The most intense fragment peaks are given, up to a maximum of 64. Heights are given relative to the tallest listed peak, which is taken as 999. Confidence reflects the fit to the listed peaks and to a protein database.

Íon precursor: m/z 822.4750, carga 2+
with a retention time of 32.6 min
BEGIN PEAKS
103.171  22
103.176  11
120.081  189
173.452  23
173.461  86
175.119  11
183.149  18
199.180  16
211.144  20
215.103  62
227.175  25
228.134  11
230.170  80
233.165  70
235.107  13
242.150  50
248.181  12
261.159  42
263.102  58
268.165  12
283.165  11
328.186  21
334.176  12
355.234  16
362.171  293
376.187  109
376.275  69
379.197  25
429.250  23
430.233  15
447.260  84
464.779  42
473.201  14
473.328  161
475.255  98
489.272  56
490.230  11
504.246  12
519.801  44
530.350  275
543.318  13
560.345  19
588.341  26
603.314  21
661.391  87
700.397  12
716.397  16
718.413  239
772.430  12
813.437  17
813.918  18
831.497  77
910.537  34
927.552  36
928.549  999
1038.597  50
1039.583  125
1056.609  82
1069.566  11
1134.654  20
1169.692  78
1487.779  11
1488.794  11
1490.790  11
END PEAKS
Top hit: VDFILQPLGMGPK[+229.1629]
Probability correct: 0.99
Elemental formula: C74[13C]4H127N16[15N]O19S
Calculated monoisotopic mass: 1642.9319 Da
Explained intensity: 85%
Bond coverage: 11 of 12
Source protein: Carboxypeptidase Z (CPZ, Q66K79)
Location: 577-589
Observed mass: 1642.935 Da
Residues whose order the peaks leave open: V1-D2
Fragment annotation:
120.081: F immonium
183.149: int. PL-CO
199.180: int. IL-CO
211.144: int. PL
215.103: b2
227.175: int. IL
230.170: tag ion
233.165: int. FI-CO
235.107: int. DF-CO
242.150: int. LQ
261.159: int. FI
263.102: int. DF
268.165: int. PLG
334.176: a3
355.234: int. ILQ
362.171: b3
376.187: int. DFI
376.275: y1
447.260: a4
464.779: y7++
473.328: y2
475.255: b4
489.272: int. DFIL
530.350: y3
560.345: a5
588.341: b5
661.391: y4
716.397: b6
718.413: y5
831.497: y6
928.549: y7
1039.583: y8-NH3
1056.609: y8
1169.692: y9

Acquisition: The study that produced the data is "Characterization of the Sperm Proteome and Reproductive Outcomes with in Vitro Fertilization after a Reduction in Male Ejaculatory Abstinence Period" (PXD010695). The sample is from Homo sapiens. Experimental condition: material: sperm from semen; clinical group: normal. The enzyme used for digestion was trypsin. The spectra come from Orbitrap Fusion, and fragmentation was by HCD.